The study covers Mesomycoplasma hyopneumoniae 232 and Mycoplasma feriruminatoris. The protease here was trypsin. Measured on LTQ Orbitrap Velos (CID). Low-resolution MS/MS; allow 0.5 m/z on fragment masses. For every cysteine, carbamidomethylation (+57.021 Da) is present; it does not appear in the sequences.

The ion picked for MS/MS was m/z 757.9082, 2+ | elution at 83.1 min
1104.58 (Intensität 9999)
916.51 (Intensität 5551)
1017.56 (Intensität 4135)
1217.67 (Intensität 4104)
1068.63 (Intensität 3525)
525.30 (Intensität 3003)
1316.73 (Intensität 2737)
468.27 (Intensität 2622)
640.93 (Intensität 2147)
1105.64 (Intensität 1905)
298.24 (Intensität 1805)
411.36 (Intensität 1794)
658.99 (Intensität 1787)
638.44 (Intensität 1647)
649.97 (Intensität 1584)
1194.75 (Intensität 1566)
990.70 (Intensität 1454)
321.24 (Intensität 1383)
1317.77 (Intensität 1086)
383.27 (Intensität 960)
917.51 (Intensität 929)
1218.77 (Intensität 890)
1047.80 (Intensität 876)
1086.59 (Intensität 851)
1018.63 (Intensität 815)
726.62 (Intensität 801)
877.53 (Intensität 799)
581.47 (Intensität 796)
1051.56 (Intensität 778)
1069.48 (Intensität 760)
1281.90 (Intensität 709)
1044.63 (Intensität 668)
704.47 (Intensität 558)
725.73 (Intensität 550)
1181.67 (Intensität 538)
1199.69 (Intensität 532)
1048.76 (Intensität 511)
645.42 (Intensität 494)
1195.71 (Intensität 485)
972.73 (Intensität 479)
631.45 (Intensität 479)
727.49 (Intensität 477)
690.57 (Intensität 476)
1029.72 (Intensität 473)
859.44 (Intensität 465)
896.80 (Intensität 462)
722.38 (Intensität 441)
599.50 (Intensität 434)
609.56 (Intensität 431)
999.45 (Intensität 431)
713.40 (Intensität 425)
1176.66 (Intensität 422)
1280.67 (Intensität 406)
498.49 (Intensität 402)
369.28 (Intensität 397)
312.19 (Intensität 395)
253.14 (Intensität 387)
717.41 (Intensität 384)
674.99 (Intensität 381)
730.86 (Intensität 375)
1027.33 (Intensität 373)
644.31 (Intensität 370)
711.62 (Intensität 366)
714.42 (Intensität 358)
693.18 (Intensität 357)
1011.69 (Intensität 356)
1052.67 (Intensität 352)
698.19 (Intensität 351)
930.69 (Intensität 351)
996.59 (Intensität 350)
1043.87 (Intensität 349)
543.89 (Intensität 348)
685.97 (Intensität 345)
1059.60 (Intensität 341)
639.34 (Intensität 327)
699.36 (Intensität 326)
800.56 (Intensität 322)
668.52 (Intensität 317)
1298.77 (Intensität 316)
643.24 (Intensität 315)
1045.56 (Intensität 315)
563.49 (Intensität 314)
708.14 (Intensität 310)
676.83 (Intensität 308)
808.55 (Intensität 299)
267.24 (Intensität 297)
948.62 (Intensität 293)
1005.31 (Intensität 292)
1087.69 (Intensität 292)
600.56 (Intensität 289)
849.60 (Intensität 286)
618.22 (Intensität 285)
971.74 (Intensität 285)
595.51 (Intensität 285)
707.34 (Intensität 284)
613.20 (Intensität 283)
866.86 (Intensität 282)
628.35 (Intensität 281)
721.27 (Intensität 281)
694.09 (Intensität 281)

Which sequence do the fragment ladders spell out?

With m/z 757.9082 and charge 2+, the precursor has a neutral mass of 1513.802 Da.

y-ion series, C-terminus onward, starting at 19.018 (water plus a proton):
y ion 321.24: +302.22 = a gap that this step does not resolve
y ion 468.27: +147.03 = F
y ion 525.30: +57.03 = G
y ion 638.44: +113.14 = L/I
y ion 916.51: +278.07 = a gap, perhaps D + Y, or F + M, or M + M(+15.99)
y ion 1017.56: +101.05 = T
y ion 1104.58: +87.02 = S
y ion 1217.67: +113.09 = L/I
y ion 1316.73: +99.06 = V
Gap from the last y ion to MH+: 198.08 = a gap, perhaps P + T, or V + V

b ladder, read from the N-terminal end, beginning with a proton (1.007):
b ion 298.24: +297.23 = a gap, perhaps C(+57.02) + H
b ion 411.36: +113.12 = L/I
b ion 498.49: +87.13 = S
b ion 599.50: +101.01 = T
b ion 877.53: +278.03 = a gap, perhaps D + Y, or F + M, or M + M(+15.99)
b ion 990.70: +113.17 = L/I
b ion 1047.80: +57.10 = G
b ion 1194.75: +146.95 = F
Between the last b ion and the whole peptide (MH+ - H2O): 302.05 = a gap that this step does not resolve

From these steps alone: <gap 198.08>VLST<gap 278.03>LGF<gap 302.22>. I and L are not distinguished.

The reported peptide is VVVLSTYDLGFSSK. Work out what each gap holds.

VV weighs 198.137, for the gap of 198.08.
YD weighs 278.090, for the gap of 278.03.
SSK weighs 302.159, for the gap of 302.22.
Its calculated mass is 1513.803 Da, and the precursor gives 1513.802.

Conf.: 99%
Assignments: 1104.58 -> y10; 916.51 -> y8; 1017.56 -> y9; 1217.67 -> y11; 525.30 -> y5; 1316.73 -> y12; 468.27 -> y4; 1105.64 -> y10 isotope; 298.24 -> b3; 411.36 -> b4; 658.99 -> y12++; 638.44 -> y6; 649.97 -> y12-H2O++; 1194.75 -> b11; 990.70 -> b9; 321.24 -> y3; 1317.77 -> y12 isotope; 383.27 -> a4; 917.51 -> y8 isotope; 1218.77 -> y11 isotope; 1047.80 -> b10; 1086.59 -> y10-H2O; 1018.63 -> y9 isotope; 877.53 -> b8; 581.47 -> b6-H2O; 1199.69 -> y11-H2O; 1048.76 -> b10 isotope; 1195.71 -> b11 isotope; 859.44 -> b8-H2O; 599.50 -> b6; 999.45 -> y9-H2O; 1176.66 -> b11-H2O; 498.49 -> b5; 639.34 -> y6 isotope; 1298.77 -> y12-H2O; 1087.69 -> y10-H2O isotope